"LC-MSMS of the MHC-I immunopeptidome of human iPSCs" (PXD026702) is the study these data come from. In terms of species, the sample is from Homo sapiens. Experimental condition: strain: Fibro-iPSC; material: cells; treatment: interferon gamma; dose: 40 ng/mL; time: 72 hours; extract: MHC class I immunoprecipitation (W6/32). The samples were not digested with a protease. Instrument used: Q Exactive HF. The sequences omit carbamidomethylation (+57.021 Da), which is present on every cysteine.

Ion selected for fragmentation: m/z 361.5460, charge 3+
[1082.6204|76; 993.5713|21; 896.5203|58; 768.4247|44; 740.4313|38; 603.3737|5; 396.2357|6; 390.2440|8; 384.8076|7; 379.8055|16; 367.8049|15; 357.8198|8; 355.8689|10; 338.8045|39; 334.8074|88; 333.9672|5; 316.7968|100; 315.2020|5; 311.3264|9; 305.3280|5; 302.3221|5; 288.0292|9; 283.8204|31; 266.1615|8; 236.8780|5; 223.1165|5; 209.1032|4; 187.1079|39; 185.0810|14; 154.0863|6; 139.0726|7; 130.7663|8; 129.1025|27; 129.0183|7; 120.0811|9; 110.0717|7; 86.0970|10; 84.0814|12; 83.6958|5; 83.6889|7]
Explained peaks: 84.0814 (imm. K-NH3); 110.0717 (imm. H); 120.0811 (imm. F); 187.1079 (y2); 315.2020 (y3); 355.8689 (p-NH3 3+); 740.4313 (a6); 768.4247 (b6); 896.5203 (b7); 993.5713 (b8); 1082.6204 (p)
What it could be:
1. RKFQAHKPA, probable
Modifications: none; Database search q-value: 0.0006; Protein's organism: Homo sapiens; Measured neutral mass: 1081.616 Da; Order not shown by the fragments: R1-H6